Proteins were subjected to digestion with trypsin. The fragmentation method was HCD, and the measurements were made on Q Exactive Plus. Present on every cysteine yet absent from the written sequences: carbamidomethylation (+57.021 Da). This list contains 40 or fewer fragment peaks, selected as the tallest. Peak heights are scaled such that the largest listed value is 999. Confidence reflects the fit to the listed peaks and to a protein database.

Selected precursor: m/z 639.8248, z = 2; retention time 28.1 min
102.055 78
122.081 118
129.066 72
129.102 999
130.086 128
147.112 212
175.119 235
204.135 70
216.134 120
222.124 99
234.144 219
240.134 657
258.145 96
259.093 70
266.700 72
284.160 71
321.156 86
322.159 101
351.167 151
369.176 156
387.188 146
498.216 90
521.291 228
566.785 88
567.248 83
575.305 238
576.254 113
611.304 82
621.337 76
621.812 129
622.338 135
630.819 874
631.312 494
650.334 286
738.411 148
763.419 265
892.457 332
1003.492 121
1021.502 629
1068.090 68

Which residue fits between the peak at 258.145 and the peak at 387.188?
With a residue mass of 129.043, glutamate (E) matches the gap of 129.043.

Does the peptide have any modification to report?
The answer is no.

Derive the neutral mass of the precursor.
M = (m/z − 1.00728) × 2 = 1277.635 Da.

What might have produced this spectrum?
EKEELESSLSK
Confidence: 99%

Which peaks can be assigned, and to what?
{"147.112": "y1 +K", "234.144": "y2 +S", "521.291": "y5 +SSL", "650.334": "y6 +E", "763.419": "y7 +L", "892.457": "y8 +E", "1021.502": "y9 +E", "575.305": "y10 2+ +K", "258.145": "b2 +EK", "387.188": "b3 +E", "129.102": "y1-H2O", "130.086": "y1-NH3", "216.134": "y2-H2O", "1003.492": "y9-H2O", "566.785": "y10-NH3 2+", "240.134": "b2-H2O", "369.176": "b3-H2O", "498.216": "b4-H2O", "611.304": "b5-H2O", "102.055": "a1", "630.819": "precursor-H2O 2+", "631.312": "precursor-NH3 2+", "259.093": "int EE"}

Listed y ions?
y1, y2, y5, y6, y7, y8, y9 and y10.